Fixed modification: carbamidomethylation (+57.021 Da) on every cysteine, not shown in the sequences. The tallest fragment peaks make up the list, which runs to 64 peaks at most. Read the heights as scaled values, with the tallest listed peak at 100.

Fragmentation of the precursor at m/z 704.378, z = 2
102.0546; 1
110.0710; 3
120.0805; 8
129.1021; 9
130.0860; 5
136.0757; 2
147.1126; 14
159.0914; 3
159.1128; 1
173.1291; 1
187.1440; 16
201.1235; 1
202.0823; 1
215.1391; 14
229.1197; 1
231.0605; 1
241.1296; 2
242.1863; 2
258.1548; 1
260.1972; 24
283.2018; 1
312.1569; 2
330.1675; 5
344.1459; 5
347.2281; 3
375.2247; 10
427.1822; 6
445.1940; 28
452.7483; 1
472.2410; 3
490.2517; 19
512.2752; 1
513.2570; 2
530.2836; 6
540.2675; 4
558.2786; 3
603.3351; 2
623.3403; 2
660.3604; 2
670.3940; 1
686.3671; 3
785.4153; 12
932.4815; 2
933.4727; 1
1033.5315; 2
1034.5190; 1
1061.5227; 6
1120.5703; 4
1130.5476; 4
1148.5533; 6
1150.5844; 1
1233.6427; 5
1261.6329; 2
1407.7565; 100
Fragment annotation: 147.1126: y1 | 260.1972: y2 | 347.2281: y3 | 623.3403: y5 | 1150.5844: y10 | 258.1548: b2 | 670.3940: b6 | 785.4153: b7 | 932.4815: b8 | 1061.5227: b9 | 1148.5533: b10 | 1261.6329: b11 | 129.1021: y1-H2O | 130.0860: y1-NH3 | 242.1863: y2-H2O | 241.1296: b2-NH3 | 1130.5476: b10-H2O | 1033.5315: a9 | 1233.6427: a11 | 312.1569: internal ESL-H2O | 330.1675: internal ESL | 102.0546: imm E | 120.0805: imm F
Putative peptide: TRLGLEDFESLK
Conf.: 99%
Modifications: none; Chemical formula: C62H102N16O21; Cleavages seen: 7 of 11; Protein's organism: Homo sapiens; Observed mass: 1406.741 Da; Stretches of unproven order: T1-R2, L3-E6

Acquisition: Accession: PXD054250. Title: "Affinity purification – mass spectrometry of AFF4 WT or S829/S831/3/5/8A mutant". Sample organism: Homo sapiens. Sample details: strain: HEK293T; material: cells; treatment: insulin; dose: 100 nM; time: 30 min; extract: anti-FLAG immunoprecipitation. The sample was digested using trypsin. The instrument used was Orbitrap Fusion Lumos. Peaks come from MaxQuant's processed lists, in which most multiply charged fragments are given as 1+.